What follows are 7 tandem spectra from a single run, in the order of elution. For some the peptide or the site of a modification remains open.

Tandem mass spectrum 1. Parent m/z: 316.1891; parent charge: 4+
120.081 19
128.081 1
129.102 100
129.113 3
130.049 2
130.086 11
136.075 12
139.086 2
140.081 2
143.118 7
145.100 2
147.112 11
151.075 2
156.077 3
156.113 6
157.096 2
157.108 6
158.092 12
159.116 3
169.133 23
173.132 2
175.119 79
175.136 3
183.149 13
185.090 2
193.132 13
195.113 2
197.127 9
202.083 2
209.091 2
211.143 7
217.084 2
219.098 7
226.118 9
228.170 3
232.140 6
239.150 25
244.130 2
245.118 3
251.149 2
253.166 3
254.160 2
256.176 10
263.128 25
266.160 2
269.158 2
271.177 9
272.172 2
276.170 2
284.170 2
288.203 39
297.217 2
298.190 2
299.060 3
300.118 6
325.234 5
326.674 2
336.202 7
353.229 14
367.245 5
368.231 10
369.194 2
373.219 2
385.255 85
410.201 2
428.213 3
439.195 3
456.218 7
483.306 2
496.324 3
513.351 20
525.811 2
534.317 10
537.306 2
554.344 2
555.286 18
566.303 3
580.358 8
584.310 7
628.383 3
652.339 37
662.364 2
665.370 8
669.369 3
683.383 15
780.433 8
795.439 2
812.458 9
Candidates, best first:
* PPVRPSDKPLR	almost certain, 99%
Chemical formula: C56H96N18O15
Monoisotopic mass: 1260.7303 Da
Bonds covered: 7 of 10
Explained peaks:
ion	m/z
Imm-R	129.113
y1-H2O+	157.108
y1-NH3+	158.092
y1+	175.119
y3++	193.132
b2+	195.113
y2-NH3+	271.177
b3-H2O+	276.170
y2+	288.203
int. PSD	300.118
int. PVR	353.229
y3-H2O+	367.245
y3-NH3+	368.231
y3+	385.255
int. PSDK	428.213
int. RPSD	456.218
y4-NH3+	496.324
y4+	513.351
y9-NH3++	525.811
y9++	534.317
y5+	628.383
int. PVRPSD	652.339
y7-NH3+	795.439
y7+	812.458

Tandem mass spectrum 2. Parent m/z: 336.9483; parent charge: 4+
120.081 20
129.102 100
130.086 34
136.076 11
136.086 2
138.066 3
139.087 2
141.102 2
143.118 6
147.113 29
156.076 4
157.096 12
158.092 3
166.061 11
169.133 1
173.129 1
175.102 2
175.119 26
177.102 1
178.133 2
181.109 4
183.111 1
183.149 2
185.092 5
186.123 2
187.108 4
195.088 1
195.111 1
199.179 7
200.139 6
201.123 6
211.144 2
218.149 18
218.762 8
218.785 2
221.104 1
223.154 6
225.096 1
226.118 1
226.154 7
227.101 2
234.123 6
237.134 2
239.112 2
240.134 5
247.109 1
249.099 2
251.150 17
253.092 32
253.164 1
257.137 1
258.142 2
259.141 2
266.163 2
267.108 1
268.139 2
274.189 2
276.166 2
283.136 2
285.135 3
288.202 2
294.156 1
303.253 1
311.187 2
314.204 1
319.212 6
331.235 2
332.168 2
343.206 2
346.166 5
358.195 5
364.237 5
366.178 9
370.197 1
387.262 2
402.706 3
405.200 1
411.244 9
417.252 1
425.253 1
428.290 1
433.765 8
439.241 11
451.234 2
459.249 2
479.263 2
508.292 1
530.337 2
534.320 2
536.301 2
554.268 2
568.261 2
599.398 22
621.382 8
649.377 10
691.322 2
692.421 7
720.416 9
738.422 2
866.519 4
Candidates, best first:
* IIHDPGRGAPLAK	almost certain, 98%
Chemical formula: C60H101N19O16
Monoisotopic mass: 1343.7674 Da
Bonds covered: 6 of 12
Explained peaks:
ion	m/z
y1-H2O+	129.102
y1-NH3+	130.086
y1+	147.113
a2+	199.179
y2-H2O+	200.139
y2-NH3+	201.123
y2+	218.149
int. GAP	226.118
b4++	240.134
y3-NH3+	314.204
y3+	331.235
b3+	364.237
int. IHD	366.178
y9-NH3++	425.253
y4+	428.290
y9++	433.765
int. PGRGA	439.241
b9++	459.249
b4+	479.263
y9+	866.519

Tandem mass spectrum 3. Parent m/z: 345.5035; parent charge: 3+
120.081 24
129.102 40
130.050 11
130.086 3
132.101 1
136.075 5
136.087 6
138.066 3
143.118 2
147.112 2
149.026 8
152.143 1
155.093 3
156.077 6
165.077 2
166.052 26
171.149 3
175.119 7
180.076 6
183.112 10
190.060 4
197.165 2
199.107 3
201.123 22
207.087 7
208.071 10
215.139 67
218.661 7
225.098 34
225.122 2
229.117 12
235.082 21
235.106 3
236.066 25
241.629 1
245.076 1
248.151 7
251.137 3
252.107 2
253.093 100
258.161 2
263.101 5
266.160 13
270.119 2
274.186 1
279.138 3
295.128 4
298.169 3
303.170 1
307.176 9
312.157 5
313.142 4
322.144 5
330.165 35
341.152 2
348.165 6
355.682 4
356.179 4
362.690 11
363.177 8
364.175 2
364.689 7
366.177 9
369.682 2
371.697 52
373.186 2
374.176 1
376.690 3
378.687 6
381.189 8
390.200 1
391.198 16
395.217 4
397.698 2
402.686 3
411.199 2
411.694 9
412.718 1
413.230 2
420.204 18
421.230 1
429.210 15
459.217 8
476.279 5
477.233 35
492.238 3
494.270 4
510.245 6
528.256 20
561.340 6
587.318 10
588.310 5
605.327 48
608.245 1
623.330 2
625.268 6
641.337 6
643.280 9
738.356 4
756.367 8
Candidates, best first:
* LDHKFDLM(+15.99)	more likely than not, 80%
* something unlisted	less likely, 20%
Explained peaks:
ion	m/z
Imm-F	120.081
y1+	166.052
a2+	201.123
y2-CH4SO+	215.139
b2+	229.117
y2+	279.138
y3-CH4SO+	330.165
b3-H2O+	348.165
b3+	366.177
b6-H2O++	369.682
b6++	378.687
y4-CH4SO+	477.233
b4+	494.270
y5-CH4SO+	605.327
b5-H2O+	623.330
b5+	641.337
b6-H2O+	738.356
b6+	756.367

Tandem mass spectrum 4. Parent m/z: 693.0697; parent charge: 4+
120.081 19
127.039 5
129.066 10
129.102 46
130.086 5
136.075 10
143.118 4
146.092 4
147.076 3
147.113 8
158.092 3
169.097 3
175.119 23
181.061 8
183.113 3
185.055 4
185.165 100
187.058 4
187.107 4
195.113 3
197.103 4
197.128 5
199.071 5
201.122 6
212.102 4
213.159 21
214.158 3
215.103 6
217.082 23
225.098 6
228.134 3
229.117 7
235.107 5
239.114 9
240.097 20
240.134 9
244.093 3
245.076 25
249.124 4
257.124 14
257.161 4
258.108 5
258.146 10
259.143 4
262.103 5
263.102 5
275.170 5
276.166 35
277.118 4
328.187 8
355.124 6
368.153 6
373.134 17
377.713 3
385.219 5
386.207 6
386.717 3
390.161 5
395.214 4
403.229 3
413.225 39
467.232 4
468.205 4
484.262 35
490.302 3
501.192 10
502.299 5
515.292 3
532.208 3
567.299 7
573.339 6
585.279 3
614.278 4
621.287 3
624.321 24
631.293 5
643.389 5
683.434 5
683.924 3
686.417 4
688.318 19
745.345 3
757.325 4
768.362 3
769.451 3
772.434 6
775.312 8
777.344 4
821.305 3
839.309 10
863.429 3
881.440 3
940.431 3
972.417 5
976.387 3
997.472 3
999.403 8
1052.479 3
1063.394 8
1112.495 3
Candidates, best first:
* LVDEQQIDFEKTFISHC[+47.9847]GM[+15.9949]AHTR	about even, 40%
* something unlisted	about even, 60%
Explained peaks:
ion	m/z
Imm-F	120.081
y1-NH3+	158.092
y1+	175.119
int. IS-H2O	183.113
a2+	185.165
int. VD-CO	187.107
int. SH-CO	197.103
int. IS	201.122
b2+	213.159
int. VD	215.103
int. DE-CO	217.082
int. SH	225.098
int. ID	229.117
int. DF-CO	235.107
int. HT	239.114
int. EQ-H2O	240.097
int. EK-H2O	240.134
int. DE	245.076
int. TF	249.124
int. QQ	257.124
int. EQ	258.108
int. EK	258.146
y2-NH3+	259.143
int. DF	263.102
y2+	276.166
int. FE	277.118
b3+	328.187
int. DEQ-H2O	355.124
int. DEQ	373.134
y3-H2O+	395.214
y3+	413.225
y4-NH3+	467.232
y4+	484.262
int. KTFI	490.302
int. DEQQ	501.192
y9++	532.208
y5-CH4SO+	567.299
b5+	585.279
y5-NH3+	614.278
y6-CH4SO+	624.321
y5+	631.293
y6+	688.318
y7-CH4SO+	775.312
y7-H2O+	821.305
y7+	839.309
y16++	972.417
y9-CH4SO+	999.403
y9+	1063.394
y10-CH4SO+	1112.495

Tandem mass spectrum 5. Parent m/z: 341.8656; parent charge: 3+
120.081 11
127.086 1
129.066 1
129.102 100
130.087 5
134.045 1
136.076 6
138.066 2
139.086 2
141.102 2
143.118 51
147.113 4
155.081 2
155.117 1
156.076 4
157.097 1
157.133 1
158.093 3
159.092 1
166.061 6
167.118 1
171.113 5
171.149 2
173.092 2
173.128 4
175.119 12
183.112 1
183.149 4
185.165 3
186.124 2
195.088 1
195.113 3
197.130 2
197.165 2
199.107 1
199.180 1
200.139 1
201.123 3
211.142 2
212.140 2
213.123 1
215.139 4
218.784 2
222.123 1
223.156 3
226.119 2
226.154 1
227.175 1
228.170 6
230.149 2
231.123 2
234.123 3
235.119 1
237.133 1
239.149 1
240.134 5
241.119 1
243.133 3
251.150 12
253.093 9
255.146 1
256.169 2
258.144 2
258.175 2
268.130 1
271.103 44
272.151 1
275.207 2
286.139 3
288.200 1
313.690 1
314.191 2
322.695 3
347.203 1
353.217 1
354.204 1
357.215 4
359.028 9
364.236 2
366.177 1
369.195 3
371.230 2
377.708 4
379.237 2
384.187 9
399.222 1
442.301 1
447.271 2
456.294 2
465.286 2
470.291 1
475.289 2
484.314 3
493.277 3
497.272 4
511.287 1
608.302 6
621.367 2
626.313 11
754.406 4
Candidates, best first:
* GLVKEIIHD	almost certain, 99%
Chemical formula: C46H78N12O14
Monoisotopic mass: 1022.5760 Da
Bonds covered: 7 of 8
Explained peaks:
ion	m/z
y1+	134.045
a2+	143.118
b2+	171.113
y4-H2O++	240.134
y2-H2O+	253.093
y2+	271.103
int. KEI-H2O	353.217
int. VKE	357.215
int. IIH	364.236
y3-H2O+	366.177
y6-NH3++	369.195
int. KEI	371.230
y6++	377.708
y3+	384.187
int. KEII	484.314
int. EIIH	493.277
y4+	497.272
y5-H2O+	608.302
y5+	626.313
y6+	754.406

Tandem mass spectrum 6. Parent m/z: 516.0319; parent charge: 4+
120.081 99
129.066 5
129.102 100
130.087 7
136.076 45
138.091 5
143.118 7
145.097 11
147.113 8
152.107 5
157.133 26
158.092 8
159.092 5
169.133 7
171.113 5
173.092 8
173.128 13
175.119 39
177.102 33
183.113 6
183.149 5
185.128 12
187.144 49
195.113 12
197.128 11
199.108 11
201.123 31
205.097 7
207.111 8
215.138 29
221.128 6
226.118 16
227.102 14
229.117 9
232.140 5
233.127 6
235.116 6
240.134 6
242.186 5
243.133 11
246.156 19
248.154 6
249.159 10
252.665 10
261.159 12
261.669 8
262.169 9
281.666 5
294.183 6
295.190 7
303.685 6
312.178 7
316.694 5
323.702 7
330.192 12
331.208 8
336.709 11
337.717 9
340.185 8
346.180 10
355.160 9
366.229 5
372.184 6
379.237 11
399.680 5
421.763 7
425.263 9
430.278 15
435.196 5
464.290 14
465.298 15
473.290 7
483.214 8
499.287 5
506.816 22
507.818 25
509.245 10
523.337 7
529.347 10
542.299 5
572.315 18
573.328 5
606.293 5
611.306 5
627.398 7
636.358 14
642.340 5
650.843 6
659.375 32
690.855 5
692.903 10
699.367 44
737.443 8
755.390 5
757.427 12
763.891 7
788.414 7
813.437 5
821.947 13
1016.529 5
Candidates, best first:
* ALTPELFATVDIEPHLHR picked at isotope +2	highly likely, 90%
Chemical formula: C94H147N25O27
Monoisotopic mass: 2058.0898 Da
Bonds covered: 8 of 17
Explained peaks:
ion	m/z
Imm-F	120.081
a2+	157.133
y1-NH3+	158.092
y1+	175.119
b2+	185.128
y4++	281.666
y2+	312.178
y5++	330.192
int. PEL	340.185
y3+	425.263
y5-NH3+	642.340
y5+	659.375
y6+	788.414
y8+	1016.529

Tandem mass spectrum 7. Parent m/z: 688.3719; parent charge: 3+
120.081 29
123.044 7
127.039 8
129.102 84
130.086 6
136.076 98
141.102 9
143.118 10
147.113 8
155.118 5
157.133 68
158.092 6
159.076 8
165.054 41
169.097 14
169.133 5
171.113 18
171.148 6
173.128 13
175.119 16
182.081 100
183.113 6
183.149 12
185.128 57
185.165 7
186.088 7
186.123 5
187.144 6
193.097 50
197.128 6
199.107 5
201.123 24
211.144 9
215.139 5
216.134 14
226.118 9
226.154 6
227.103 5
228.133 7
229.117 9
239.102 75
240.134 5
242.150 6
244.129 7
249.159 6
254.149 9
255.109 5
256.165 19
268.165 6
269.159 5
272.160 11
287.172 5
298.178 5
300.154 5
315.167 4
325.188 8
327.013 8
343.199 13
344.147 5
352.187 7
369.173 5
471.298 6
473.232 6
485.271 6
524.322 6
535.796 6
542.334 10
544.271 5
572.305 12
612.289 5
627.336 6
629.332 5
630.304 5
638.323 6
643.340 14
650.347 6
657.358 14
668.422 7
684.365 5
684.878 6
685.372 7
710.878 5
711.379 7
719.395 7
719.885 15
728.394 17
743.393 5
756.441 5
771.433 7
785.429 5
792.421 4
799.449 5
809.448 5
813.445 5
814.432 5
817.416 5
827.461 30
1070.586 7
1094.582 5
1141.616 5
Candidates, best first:
* AIASKADAVKDIN(+0.98)ASLAALGY	highly likely, 90%
Chemical formula: C91H151N23O31
Monoisotopic mass: 2062.0946 Da
Bonds covered: 14 of 20
Explained peaks:
ion	m/z
Imm-Y	136.076
int. AV-CO	143.118
a2+	157.133
int. AS	159.076
int. AV	171.113
int. SL-CO	173.128
y1+	182.081
int. SL-H2O	183.113
b2+	185.128
int. SL	201.123
int. SK	216.134
int. DI	229.117
y2+	239.102
int. ALG	242.150
int. KD	244.129
int. IAS-H2O	254.149
b3+	256.165
int. ASK-H2O	269.159
int. IAS	272.160
int. ASK	287.172
int. IN(+0.98)A	300.154
int. KAD	315.167
b4-H2O+	325.188
b4+	343.199
int. DIN(+0.98)	344.147
y3+	352.187
b5+	471.298
b6-H2O+	524.322
b11++	535.796
b6+	542.334
b7+	657.358
b14++	685.372
b15-H2O++	719.885
b8+	728.394
b16++	785.429
b9-H2O+	809.448
b9+	827.461
b11+	1070.586

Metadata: The proteins had been digested by trypsin. MS instrument: Q Exactive | fragmentation: HCD.